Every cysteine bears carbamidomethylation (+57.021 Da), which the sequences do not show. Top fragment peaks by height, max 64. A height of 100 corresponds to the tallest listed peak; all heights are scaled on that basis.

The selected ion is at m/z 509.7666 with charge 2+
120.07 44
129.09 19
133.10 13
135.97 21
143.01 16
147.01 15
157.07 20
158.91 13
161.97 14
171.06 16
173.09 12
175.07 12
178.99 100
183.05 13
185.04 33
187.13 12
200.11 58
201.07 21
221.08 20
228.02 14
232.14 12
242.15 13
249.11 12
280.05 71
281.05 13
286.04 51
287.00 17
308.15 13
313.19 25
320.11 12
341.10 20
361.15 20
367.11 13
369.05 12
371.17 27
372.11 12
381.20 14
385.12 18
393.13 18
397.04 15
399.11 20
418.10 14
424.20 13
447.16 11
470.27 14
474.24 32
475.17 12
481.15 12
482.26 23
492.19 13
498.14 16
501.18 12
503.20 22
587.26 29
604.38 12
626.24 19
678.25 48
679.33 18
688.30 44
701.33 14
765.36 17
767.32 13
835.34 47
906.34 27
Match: LGDIVQLTC [99%]
Mods: only the fixed ones; Calculated monoisotopic mass: 1017.5165 Da; Explained intensity: 24%; From protein: VWFA domain-containing protein (A0A913XSJ3); Position in protein: 297-305; Order not fixed by the main ion series: L1-G2
Fragment annotation: a2 = 143.01, b2 = 171.06, y1 = 178.99, y2 = 280.05, b3 = 286.04, b4-H2O = 381.20, y3 = 393.13, b4 = 399.11, b5 = 498.14, b6 = 626.24

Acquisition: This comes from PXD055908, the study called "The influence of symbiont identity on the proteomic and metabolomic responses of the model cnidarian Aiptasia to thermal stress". The specimen is from Exaiptasia diaphana. The peptides come from proteins digested with trypsin. For these measurements the instrument was Orbitrap Fusion Lumos and fragmentation was done by HCD. Low-resolution MS/MS; allow 0.5 m/z on fragment masses.